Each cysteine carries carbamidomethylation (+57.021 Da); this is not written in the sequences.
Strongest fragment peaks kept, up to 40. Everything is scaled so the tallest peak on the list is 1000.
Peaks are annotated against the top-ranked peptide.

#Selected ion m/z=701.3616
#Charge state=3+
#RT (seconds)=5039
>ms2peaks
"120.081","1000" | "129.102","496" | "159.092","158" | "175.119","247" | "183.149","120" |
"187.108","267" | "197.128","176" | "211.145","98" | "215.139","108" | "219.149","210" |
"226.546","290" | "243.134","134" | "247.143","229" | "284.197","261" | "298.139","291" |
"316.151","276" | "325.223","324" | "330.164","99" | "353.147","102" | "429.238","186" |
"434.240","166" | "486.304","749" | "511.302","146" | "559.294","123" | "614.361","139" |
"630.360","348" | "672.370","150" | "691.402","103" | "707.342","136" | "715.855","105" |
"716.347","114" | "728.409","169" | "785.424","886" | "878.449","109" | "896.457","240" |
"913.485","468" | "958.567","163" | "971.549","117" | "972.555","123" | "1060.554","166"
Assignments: F immonium = 120.081; y7 = 785.424; y4 = 486.304; y8 = 913.485; b3 = 284.197; y1 = 175.119; y8-NH3 = 896.457; int LT-H2O = 197.128; y6 = 728.409; y9 = 1060.554; b7 = 672.370; y5 = 614.361; y13-NH3(2+) = 707.342; int PL-CO = 183.149; int LT = 215.139; y13(2+) = 715.855; int PL = 211.145
Plausible peptides:
#1 LGILSGMPDGTFQGNQPLTR, 0.90
Formula: C91H148N26O29S
Calculated monoisotopic mass: 2101.0626 Da
Mass error: +0.2 ppm
Matched intensity: 53%
Cleavages seen: 9 of 19
Protein: S-layer protein (Ferpe_1133, H9UCJ1)
Protein positions: 42-61
Protein's organism: Fervidobacterium pennivorans
Measured neutral mass: 2101.063 Da

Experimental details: organism=Fervidobacterium pennivorans DSM 9078. Sample conditions: strain: DSM 9078; genome: CP003260. Digest: trypsin. Instrument used: Orbitrap Exploris 480.